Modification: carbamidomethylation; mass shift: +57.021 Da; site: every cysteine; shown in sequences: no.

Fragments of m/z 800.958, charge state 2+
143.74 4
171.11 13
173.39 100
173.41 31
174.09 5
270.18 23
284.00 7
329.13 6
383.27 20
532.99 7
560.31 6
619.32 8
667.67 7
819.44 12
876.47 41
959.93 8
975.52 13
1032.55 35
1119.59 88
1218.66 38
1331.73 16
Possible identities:
1. VAVLVSGVGSIMEAIR	secure, 99%
Modified residues: none
Molecular formula: C70H125N19O21S
Calculated monoisotopic mass: 1599.9018 Da
Intensity explained: 63%
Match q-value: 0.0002
Protein's organism: Ferrimicrobium acidiphilum
Order not fixed by the main ion series: V1-A2, S10-I11, M12-R16
Labelled peaks: 619.32 [y5], 819.44 [y7], 876.47 [y8], 975.52 [y9], 1032.55 [y10], 1119.59 [y11], 1218.66 [y12], 1331.73 [y13], 171.11 [b2], 270.18 [b3], 383.27 [b4]

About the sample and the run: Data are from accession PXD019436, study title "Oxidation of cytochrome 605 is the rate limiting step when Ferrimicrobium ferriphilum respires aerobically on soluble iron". Sample organism: Ferrimicrobium acidiphilum DSM 19497. Recorded for this sample: run type: fraction series; strain: DSM 19497; material: cells; fraction: basic reverse phase fraction 07. The protein sample was treated with trypsin for digestion. The measurements used Orbitrap Fusion as the mass spectrometer and HCD for fragmentation.